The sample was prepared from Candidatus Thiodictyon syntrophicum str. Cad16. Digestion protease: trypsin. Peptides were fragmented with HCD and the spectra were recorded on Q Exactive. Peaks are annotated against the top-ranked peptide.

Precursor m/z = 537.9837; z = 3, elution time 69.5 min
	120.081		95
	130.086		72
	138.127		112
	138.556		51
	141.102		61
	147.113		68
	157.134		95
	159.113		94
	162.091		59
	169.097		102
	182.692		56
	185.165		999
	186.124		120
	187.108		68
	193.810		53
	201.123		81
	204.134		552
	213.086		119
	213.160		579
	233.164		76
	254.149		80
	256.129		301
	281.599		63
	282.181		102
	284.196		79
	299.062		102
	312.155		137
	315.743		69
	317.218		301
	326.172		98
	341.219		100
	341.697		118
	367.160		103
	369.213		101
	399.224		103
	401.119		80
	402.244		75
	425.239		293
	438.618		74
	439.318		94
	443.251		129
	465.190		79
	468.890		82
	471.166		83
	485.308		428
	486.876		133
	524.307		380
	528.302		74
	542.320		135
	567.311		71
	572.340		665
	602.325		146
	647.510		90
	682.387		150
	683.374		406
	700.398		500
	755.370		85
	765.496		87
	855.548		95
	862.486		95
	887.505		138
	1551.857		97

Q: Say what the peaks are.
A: a2 = 185.165, y6 = 572.340, b2 = 213.160, y2 = 204.134, y7 = 700.398, y5 = 485.308, y7-NH3 = 683.374, b5-H2O = 524.307, int SPA = 256.129, y3 = 317.218, b4-H2O = 425.239, y7-H2O = 682.387, b5 = 542.320, b4 = 443.251, y2-H2O = 186.124, y7-H2O++ = 341.697, int PAI = 282.181, int PA = 169.097, int SPAI = 369.213, y3++ = 159.113, int TV = 201.123, int VLA = 284.196, y1-NH3 = 130.086, y2-NH3 = 187.108, y1 = 147.113, int PA-CO = 141.102

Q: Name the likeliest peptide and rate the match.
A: VIETVLASVQSPAIGK, confident

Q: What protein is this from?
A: CARDB domain-containing protein (THSYN_09635, A0A2K8UGR2), residues 759 to 774.

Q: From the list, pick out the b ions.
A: b2, b4 and b5.

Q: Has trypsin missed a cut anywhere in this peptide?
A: No site was missed.

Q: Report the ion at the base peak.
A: m/z 185.165 is labelled a2, which refers to the first 2 residues (VI), charge 1+, minus CO.